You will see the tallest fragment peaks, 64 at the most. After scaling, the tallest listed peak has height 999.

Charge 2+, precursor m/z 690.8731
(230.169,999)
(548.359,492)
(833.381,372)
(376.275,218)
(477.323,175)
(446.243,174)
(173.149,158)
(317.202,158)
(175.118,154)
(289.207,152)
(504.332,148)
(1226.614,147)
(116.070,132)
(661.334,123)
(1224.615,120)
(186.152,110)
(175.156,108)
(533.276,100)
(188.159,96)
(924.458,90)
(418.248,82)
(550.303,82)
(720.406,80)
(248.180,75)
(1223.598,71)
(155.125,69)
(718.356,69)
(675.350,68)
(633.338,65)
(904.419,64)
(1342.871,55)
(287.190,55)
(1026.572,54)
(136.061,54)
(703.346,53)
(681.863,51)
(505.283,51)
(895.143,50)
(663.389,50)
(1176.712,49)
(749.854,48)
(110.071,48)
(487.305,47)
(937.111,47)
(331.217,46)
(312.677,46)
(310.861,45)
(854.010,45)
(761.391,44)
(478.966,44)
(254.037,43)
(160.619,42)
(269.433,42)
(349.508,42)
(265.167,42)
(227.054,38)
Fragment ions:
y1 +K[TMT6plex] 376.28
y2 +T 477.32
y3 +A 548.36
y4 +N[Deamidated] 663.39
y5 +G 720.41
b1 +[TMT6plex]-S 317.20
b2 +E 446.24
b3 +S 533.28
b4 +Q 661.33
b5 +G 718.36
b6 +N[Deamidated] 833.38
b7 +A 904.42
a1 289.21
a2 418.25
a3 505.28
a4 633.34
precursor-H2O++ 681.86
cleaved tag 230.17
Call: [TMT6plex]-SESQGN[Deamidated]ATK[TMT6plex]
Confidence in the match: 99%
Other possibilities: -
Elemental formula: C51[13C]8H99N13[15N]2O22
Precursor mass error: +1.3 ppm
Explained intensity: 56%
Bond coverage: 8 of 8
Protein: Sister chromatid cohesion protein PDS5 homolog A (PDS5A, Q29RF7)
Position in protein: 1276-1284
Species: Homo sapiens

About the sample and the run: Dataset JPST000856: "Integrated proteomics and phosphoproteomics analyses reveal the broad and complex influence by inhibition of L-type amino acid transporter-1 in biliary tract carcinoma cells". The sample was obtained from Homo sapiens. Recorded for this sample: strain: HuCCT1; material: biliary tract cancer cells; extract: whole proteome. Digestion protease: trypsin. Note that the instrument was Q Exactive.